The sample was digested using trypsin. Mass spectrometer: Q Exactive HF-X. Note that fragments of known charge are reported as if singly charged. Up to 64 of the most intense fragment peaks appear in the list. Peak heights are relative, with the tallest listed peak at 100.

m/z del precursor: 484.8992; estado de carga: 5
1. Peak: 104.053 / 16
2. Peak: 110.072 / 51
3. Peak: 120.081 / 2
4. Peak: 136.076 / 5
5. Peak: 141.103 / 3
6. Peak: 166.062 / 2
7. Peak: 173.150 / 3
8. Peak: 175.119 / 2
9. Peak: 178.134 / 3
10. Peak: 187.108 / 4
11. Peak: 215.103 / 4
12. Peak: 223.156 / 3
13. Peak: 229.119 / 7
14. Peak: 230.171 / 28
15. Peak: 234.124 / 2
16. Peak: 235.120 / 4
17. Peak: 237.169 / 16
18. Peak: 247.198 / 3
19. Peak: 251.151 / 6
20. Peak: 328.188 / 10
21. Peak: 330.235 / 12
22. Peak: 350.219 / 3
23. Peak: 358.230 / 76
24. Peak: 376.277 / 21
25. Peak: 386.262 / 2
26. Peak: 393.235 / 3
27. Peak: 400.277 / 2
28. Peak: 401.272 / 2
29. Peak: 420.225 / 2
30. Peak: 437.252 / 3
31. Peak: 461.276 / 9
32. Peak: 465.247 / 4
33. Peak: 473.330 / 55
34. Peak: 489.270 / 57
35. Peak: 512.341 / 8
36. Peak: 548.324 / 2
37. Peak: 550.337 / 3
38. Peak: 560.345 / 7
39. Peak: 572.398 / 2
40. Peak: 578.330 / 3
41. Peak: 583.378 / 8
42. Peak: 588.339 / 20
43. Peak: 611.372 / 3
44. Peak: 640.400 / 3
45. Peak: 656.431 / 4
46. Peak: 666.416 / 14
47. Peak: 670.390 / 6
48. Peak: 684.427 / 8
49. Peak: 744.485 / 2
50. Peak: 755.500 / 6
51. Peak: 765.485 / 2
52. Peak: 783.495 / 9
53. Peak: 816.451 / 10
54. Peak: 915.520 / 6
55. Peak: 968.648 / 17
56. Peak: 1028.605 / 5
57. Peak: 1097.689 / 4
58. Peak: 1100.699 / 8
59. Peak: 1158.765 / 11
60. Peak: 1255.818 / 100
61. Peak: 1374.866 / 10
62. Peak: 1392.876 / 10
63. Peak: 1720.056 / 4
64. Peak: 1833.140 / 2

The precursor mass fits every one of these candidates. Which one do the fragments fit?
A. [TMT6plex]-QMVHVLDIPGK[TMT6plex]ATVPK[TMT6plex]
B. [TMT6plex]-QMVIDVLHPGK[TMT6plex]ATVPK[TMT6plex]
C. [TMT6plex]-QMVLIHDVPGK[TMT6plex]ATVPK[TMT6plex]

B. Matched ions (b and y): 11 for A, 16 for B and 12 for C.

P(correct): 99%
Assignments: 1255.818 -> y8 | 358.230 -> b1 | 489.270 -> b2 | 473.330 -> y2 | 110.072 -> Imm-H | 230.171 -> cleaved tag | 376.277 -> y1 | 588.339 -> b3 | 237.169 -> y2++ | 104.053 -> Imm-M | 330.235 -> a1 | 1158.765 -> y7 | 328.188 -> int(VID) | 1374.866 -> y9-H2O | 1392.876 -> y9 | 816.451 -> b5 | 783.495 -> int(PGK[TMT6plex]ATV) | 461.276 -> a2 | 512.341 -> int(PGK[TMT6plex]) | 684.427 -> int(PGK[TMT6plex]AT) | 583.378 -> int(PGK[TMT6plex]A) | 229.119 -> int(ID) | 560.345 -> a3 | 915.520 -> b6 | 251.151 -> int(LH) | 1028.605 -> b7 | 215.103 -> int(DV) | 465.247 -> int(DVLH) | 1720.056 -> y12 | 187.108 -> int(DV-CO) | 235.120 -> int(HP) | 223.156 -> int(LH-CO) | 350.219 -> int(VLH) | 1833.140 -> y13 | 744.485 -> y5 | 572.398 -> y3